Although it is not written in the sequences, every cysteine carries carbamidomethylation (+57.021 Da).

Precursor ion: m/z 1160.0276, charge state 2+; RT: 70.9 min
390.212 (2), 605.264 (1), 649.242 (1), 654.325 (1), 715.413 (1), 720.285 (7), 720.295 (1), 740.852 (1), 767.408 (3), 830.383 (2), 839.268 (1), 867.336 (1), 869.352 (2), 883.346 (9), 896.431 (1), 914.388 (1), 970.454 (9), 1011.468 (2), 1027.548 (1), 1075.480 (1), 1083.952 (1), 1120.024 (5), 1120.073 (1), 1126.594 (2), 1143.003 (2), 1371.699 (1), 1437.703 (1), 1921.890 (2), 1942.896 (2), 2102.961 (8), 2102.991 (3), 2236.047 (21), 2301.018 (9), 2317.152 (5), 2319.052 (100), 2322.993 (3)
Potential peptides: {"DTYPDGAYPNTLDELTYNTR": "near certain, 99%"}
Theoretical neutral mass: 2318.0339 Da
Explained intensity: 67%
Bonds covered: 10 of 19
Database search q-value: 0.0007
Measured neutral mass: 2318.041 Da
Interpreted peaks:
* 2319.052 = prec
* 883.346 = b8
* 970.454 = y17^2
* 2102.961 = y18
* 720.285 = b7
* 767.408 = y6
* 1921.890 = y17-18
* 390.212 = y3
* 1011.468 = y8
* 654.325 = y5
* 649.242 = b6
* 896.431 = y7

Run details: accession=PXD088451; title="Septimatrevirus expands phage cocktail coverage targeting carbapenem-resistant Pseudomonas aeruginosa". Digest: trypsin. Source instrument: timsTOF HT.